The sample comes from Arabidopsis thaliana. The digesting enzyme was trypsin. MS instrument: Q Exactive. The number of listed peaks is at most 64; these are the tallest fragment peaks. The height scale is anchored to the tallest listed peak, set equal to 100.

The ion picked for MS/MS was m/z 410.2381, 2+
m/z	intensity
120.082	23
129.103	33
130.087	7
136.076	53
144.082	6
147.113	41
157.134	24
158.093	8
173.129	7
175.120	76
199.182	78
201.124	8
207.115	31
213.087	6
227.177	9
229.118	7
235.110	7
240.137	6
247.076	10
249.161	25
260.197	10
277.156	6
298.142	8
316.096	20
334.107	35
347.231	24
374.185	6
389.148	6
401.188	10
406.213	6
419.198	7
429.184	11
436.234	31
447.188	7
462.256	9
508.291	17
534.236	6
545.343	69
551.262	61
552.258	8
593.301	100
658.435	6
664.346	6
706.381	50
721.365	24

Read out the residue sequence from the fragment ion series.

A neutral mass of 818.462 Da follows from the precursor at m/z 410.2381 with charge 2+.

Stepping through the y ions from the C-terminus, beginning from water plus a proton (19.018):
y1 147.113: +128.095 = K
y2 260.197: +113.084 = L/I
y3 347.231: +87.034 = S
y4 462.256: +115.025 = D
y5 593.301: +131.045 = M
y6 706.381: +113.080 = L/I
From the final y ion to the full peptide (MH+): 113.09 = L/I

The match is IIMDSIK (calculated mass 818.457 Da). The steps do not tell L from I, so the letters chosen there are not shown by the ladders.

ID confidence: 99%
Peak annotations:
* 129.103 = y1-H2O+
* 130.087 = y1-NH3+
* 147.113 = y1+
* 199.182 = a2+
* 227.177 = b2+
* 260.197 = y2+
* 316.096 = int. MDS-H2O
* 334.107 = int. MDS
* 347.231 = y3+
* 447.188 = int. IMDS
* 462.256 = y4+
* 593.301 = y5+
* 706.381 = y6+